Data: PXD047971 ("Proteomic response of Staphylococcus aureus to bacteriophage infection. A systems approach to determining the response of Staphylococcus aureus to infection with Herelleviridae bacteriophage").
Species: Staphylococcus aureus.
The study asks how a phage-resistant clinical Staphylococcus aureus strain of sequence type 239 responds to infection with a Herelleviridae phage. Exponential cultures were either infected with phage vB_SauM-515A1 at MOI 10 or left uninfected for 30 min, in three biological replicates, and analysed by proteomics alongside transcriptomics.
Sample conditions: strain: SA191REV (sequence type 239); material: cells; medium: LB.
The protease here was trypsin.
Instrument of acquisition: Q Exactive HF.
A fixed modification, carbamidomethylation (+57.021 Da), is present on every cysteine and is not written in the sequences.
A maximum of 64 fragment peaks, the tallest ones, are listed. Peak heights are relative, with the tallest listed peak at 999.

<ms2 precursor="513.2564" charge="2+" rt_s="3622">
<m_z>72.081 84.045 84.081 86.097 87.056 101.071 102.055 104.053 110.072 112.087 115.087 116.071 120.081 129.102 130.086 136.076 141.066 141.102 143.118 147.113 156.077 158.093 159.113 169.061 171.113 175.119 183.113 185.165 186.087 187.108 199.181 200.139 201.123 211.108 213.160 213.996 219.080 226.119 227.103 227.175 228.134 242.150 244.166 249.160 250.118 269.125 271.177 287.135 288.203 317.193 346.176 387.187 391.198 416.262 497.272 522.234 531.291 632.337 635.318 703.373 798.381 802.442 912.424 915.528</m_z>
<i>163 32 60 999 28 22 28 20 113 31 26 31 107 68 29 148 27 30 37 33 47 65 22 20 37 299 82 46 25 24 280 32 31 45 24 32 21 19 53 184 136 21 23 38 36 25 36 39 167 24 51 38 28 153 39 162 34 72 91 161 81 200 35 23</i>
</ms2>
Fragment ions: E-H2O immonium = 84.045 | L/I immonium = 86.097 | N immonium = 87.056 | E immonium = 102.055 | M immonium = 104.053 | R-NH3 immonium = 112.087 | Y immonium = 136.076 | y1-NH3 = 158.093 | y1 = 175.119 | internal IS-H2O = 183.113 | a2 = 200.139 | internal IS = 201.123 | b2-NH3 = 211.108 | internal SM = 219.080 | b2 = 228.134 | y2-NH3 = 287.135 | b3 = 391.198 | y4 = 522.234 | y5 = 635.318 | y6 = 798.381 | y7 = 912.424
Peptide candidates:
  INYISMER	very high, 99%
PTMs: none
Chemical formula: C44H72N12O14S
Calculated mass: 1024.5012 Da
Error: -2.8 ppm
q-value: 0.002
Protein's organism: Staphylococcus aureus
Neutral mass: 1024.498 Da
Termini: one end was not made by the enzyme
Residues whose order the peaks leave open: S5-E7